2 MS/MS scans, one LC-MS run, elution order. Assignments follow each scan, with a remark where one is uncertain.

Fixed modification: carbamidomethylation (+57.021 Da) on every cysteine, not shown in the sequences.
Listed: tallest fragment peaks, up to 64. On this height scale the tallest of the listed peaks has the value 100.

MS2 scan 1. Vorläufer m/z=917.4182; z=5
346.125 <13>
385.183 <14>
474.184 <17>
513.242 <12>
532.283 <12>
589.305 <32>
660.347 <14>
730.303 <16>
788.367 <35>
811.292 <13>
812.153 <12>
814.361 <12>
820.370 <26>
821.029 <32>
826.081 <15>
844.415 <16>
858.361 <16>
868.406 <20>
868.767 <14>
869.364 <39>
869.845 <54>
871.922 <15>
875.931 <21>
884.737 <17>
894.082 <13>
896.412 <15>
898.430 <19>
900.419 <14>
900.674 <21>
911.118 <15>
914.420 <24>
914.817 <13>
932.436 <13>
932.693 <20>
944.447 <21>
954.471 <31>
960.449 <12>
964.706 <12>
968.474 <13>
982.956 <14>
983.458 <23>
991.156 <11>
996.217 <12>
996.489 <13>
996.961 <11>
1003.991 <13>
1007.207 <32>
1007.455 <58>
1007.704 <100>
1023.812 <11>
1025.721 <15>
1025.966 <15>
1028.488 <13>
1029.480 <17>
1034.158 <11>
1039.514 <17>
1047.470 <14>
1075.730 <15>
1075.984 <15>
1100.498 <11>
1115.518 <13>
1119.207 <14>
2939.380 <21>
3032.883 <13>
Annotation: b3 at 346.125 | b4 at 474.184 | b6 at 730.303 | y6-H2O at 788.367 | b7 at 858.361 | y26-H2O at 2939.380
Suggested sequence: SEEQQQQQQQQQQQQQQQQRPPPSSTSSSVADNNRPPS[+79.9663]R (confidence 0.10) / SEEQQQQQQQQQQQQQQQQRPPPS[+79.9663]STSSSVADNNRPPSR (confidence 0.10) / SEEQQQQQQQQQQQQQQQQRPPPSS[+79.9663]TSSSVADNNRPPSR (confidence 0.10) / SEEQQQQQQQQQQQQQQQQRPPPSSTS[+79.9663]SSVADNNRPPSR (confidence 0.10) / another sequence or form (confidence 0.60)

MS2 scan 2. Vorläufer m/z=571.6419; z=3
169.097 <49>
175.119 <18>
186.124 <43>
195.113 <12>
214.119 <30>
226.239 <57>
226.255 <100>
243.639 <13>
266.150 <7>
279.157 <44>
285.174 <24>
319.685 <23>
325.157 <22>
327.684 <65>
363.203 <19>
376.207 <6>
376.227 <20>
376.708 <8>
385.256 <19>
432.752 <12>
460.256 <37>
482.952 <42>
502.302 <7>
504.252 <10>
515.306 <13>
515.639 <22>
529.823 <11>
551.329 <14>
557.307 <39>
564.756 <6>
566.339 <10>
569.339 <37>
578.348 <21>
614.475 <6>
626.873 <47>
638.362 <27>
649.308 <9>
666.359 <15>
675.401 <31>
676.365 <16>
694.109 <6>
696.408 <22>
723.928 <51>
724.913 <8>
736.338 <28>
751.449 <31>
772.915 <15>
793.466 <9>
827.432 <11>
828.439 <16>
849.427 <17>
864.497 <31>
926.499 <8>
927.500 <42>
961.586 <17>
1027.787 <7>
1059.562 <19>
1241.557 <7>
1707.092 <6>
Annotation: b2 at 169.097 | y1 at 175.119 | int PP at 195.113 | b3 at 266.150 | y5^2 at 285.174 | y6-H3PO4^2 at 319.685 | b4 at 363.203 | y7-H3PO4^2 at 376.227 | y3 at 385.256 | b5 at 460.256 | int PPPPL at 502.302 | y10-H3PO4^2 at 529.823 | y5-H2O at 551.329 | b6 at 557.307 | y5 at 569.339 | y11-H3PO4^2 at 578.348 | y12-H3PO4^2 at 626.873 | y6-H3PO4 at 638.362 | y13-H3PO4^2 at 675.401 | y14-H3PO4^2 at 723.928 | y6 at 736.338 | y7-H3PO4 at 751.449 | y14^2 at 772.915 | y7 at 849.427 | b9 at 864.497 | y9-H3PO4 at 961.586 | y9 at 1059.562
Suggested sequence: APPPPPPPLLS[+79.9663]PSPLR (confidence 0.80) / APPPPPPPLLSPS[+79.9663]PLR (confidence 0.10)

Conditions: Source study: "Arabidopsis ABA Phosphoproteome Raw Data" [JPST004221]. Derived from Arabidopsis thaliana. Sample conditions: strain: Col-0; genotype: wild type; material: root; treatment: abscisic acid (ABA); dose: 50 µM; time: 0 min; extract: phosphopeptide enrichment (HAMMOC). Proteins were proteolysed with trypsin. Spectra were acquired by HCD fragmentation; the instrument was Q Exactive.